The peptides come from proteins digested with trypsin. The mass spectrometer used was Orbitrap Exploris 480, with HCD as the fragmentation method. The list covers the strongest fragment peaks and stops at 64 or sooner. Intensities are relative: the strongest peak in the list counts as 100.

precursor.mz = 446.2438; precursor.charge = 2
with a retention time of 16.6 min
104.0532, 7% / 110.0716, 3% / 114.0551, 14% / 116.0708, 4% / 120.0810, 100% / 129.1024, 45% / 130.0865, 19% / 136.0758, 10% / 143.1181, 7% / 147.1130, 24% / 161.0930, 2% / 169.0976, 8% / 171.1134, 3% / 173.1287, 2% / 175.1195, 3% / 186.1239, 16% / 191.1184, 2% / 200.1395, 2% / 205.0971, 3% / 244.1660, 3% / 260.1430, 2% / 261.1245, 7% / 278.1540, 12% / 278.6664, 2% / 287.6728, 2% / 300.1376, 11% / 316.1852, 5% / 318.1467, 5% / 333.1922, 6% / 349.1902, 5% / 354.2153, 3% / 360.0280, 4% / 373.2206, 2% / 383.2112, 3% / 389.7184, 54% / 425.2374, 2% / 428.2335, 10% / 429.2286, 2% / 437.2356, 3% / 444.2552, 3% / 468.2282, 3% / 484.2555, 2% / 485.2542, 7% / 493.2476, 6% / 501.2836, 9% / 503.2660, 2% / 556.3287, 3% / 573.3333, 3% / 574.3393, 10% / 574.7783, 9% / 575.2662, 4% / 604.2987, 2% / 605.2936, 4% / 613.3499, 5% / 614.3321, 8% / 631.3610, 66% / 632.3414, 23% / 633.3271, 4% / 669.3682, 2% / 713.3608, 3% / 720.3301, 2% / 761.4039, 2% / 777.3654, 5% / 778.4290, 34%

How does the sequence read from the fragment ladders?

At charge 2+, a precursor m/z of 446.2438 gives a neutral mass of 890.473 Da.

y ions: C-terminus first, starting mass water plus a proton (19.018):
y1 147.1130: +128.0952 = K
y2 278.1540: +131.0410 = M
y3 349.1902: +71.0362 = A
y5 574.3393: +225.1491 = a gap, perhaps K + P
y6 631.3610: +57.0217 = G
y7 778.4290: +147.0680 = F
End of the y ladder to MH+: 113.05 = A with the terminal +42.01

b series, read from the N-terminus, starting from a proton (1.007):
b1 114.0551: +113.0478 = A with the terminal +42.01
b2 261.1245: +147.0694 = F
b3 318.1467: +57.0222 = G
b(n) 614.3321: +296.1854 = a gap, not read here
Difference between MH+ less water and the last b ion: 259.14 = a gap, perhaps K + M

Together the steps give (+42.01)-AFG<225.1491>AMK, with each open stretch written as its mass.

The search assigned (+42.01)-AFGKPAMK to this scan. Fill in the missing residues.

225.1491 = KP (calculated 225.148)
Its calculated mass is 890.468 Da, and the precursor gives 890.473.

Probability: 99%
Assigned peaks: 120.08 is imm. F; 631.36 is y(6)+; 389.72 is y(7)++; 129.10 is y(1)-H2O+; 778.43 is y(7)+; 147.11 is y(1)+; 130.09 is y(1)-NH3+; 186.12 is internal-GK; 114.06 is b(1)+; 278.15 is y(2)+; 300.14 is b(3)-H2O+; 428.23 is b(4)-H2O+; 574.34 is y(5)+; 169.10 is internal-PA; 614.33 is b(6)+; 104.05 is imm. M; 261.12 is b(2)+; 333.19 is internal-FGK; 318.15 is b(3)+; 349.19 is y(3)+; 316.19 is y(6)++; 354.22 is internal-GKPA; 437.24 is p-H2O++; 205.10 is internal-FG; 260.14 is y(2)-H2O+; 761.40 is y(7)-NH3+; 287.67 is y(5)++